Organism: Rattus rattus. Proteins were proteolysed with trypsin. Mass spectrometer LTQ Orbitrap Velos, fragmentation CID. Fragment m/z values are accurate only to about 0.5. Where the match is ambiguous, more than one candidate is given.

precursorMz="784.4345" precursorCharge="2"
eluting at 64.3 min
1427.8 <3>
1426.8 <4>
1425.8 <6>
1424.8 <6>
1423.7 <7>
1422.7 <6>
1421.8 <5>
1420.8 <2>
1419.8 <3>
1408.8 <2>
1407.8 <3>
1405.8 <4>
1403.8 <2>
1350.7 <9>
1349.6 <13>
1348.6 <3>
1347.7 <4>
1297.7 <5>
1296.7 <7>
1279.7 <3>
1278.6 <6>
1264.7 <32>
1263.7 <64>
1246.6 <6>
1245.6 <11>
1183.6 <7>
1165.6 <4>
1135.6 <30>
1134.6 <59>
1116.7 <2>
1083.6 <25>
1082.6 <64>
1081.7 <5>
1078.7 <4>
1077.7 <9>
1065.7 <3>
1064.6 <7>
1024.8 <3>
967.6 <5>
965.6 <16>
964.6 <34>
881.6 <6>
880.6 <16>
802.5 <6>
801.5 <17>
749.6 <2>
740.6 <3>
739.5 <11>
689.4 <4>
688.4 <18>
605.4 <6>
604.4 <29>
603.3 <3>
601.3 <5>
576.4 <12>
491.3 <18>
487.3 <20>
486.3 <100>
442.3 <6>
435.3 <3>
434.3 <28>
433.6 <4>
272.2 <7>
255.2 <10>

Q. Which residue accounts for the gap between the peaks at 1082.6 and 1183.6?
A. gap=101.0; residue=threonine (T); residue mass=101.0

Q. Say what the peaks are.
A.
y2 272.2
y4 486.3
y5 601.3
y6 688.4
y7 801.5
y8 964.6
y9 1077.7
y10 1134.6
b1 434.3
b2 491.3
b3 604.4
b5 880.6
b6 967.6
b7 1082.6
b8 1183.6
b9 1296.7
y2-NH3 255.2
y10-H2O 1116.7
b4-H2O 749.6
b7-H2O 1064.6
b8-H2O 1165.6
a3 576.4
a4 739.5
b1 iso1 435.3
y4 iso1 487.3
b3 iso1 605.4
y6 iso1 689.4
y7 iso1 802.5
b5 iso1 881.6
y8 iso1 965.6
b7-H2O iso1 1065.7
y9 iso1 1078.7
b7 iso1 1083.6
y10 iso1 1135.6
b9 iso1 1297.7

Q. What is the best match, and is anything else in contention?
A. (itraq8)-EGLYLSDTLPR
Assignment confidence: firm, 99%

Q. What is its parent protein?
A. Pleckstrin homology-like domain, family B, member 2 (Phldb2, D4A779, Rattus norvegicus), residues 948 to 958; the same sequence is also encoded elsewhere (other genes: 1).

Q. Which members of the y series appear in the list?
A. y2, y4, y5, y6, y7, y8, y9 and y10.

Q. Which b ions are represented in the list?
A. b1, b2, b3, b5, b6, b7, b8 and b9.

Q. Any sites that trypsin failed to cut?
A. No site was missed.